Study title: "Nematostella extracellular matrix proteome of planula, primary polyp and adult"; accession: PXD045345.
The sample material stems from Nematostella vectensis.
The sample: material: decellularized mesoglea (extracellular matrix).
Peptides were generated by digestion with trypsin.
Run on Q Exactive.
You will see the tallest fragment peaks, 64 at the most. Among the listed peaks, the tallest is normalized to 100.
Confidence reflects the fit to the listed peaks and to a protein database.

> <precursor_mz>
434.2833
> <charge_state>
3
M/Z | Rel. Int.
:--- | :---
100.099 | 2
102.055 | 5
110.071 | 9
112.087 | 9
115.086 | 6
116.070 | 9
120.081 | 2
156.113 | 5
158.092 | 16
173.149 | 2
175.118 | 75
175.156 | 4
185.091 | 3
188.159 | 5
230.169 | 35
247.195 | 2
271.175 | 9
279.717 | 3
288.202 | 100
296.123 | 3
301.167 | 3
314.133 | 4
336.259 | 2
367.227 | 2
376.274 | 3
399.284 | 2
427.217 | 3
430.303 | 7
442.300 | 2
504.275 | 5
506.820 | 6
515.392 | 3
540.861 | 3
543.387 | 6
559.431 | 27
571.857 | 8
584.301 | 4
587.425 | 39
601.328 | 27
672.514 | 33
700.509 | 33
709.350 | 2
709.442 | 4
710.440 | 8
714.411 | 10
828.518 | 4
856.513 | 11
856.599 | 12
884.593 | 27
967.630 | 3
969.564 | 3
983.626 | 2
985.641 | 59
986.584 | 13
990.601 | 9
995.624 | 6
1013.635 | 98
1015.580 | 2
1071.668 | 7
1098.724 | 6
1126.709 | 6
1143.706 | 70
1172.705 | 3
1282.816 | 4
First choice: (tmt)-K(tmt)LPSEIR
Posterior probability: 99%
PTMs: a TMT 6/10/11-plex tag on the N-terminus and a TMT 6/10/11-plex tag on K1; Molecular formula: C53[13C]8H107N13[15N]2O15; Precursor neutral mass: 1299.828 Da; Residues whose order the peaks leave open: none
Interpreted peaks: 288.202 -> y2, 1013.635 -> b5, 175.118 -> y1, 985.641 -> a5, 587.425 -> b1, 230.169 -> cleaved tag, 700.509 -> b2, 672.514 -> a2, 559.431 -> a1, 884.593 -> b4, 601.328 -> y5, 158.092 -> y1-NH3, 856.599 -> a4, 714.411 -> y6, 112.087 -> imm(R-NH3), 271.175 -> y2-NH3, 995.624 -> b5-H2O, 1126.709 -> b6, 1098.724 -> a6, 102.055 -> imm(E), 504.275 -> y4, 314.133 -> PSE internal, 584.301 -> y5-NH3, 301.167 -> y5++, 296.123 -> PSE-H2O internal, 427.217 -> LPSE internal, 185.091 -> PS internal, 399.284 -> b3++